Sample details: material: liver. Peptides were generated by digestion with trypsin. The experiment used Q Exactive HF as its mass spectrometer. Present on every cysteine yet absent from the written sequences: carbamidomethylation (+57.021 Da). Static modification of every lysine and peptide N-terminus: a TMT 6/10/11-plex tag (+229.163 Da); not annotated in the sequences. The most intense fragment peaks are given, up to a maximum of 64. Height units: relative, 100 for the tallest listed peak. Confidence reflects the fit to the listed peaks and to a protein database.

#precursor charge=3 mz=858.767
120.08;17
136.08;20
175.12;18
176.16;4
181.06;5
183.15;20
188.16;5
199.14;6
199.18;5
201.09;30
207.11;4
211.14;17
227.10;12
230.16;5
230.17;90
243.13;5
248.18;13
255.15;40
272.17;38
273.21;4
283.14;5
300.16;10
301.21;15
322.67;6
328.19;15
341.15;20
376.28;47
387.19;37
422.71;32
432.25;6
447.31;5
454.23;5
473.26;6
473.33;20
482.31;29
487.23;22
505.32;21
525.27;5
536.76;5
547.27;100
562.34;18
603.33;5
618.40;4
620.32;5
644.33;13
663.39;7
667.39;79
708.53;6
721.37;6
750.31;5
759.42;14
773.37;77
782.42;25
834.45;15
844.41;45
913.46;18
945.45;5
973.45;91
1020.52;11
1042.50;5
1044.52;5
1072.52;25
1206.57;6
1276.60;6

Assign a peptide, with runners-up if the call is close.
1. AMDPEAEVLLAYEMN(deam)GQPLPR (firm, 99%)

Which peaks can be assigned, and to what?
Imm-Y: 136.08
y1: 175.12
internal PL-28: 183.15
internal EA: 201.09
internal PL: 211.14
internal PE: 227.10
tag ion: 230.17
y2-17: 255.15
y2: 272.17
a1: 273.21
internal GQP: 283.14
internal AEV: 300.16
b1: 301.21
b2: 432.25
y4: 482.31
b3: 547.27
b4: 644.33
y6: 667.39
b5: 773.37
y7: 782.42
b6: 844.41
y8: 913.46
a7: 945.45
b7: 973.45
y9: 1042.50
a8: 1044.52
b8: 1072.52
y11: 1276.60

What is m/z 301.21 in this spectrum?
Peak at m/z 301.21, assigned b1: the first residue (A), charge 1+.

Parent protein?
Sulfite oxidase, mitochondrial (Suox, Q8R086), residues 340 to 360.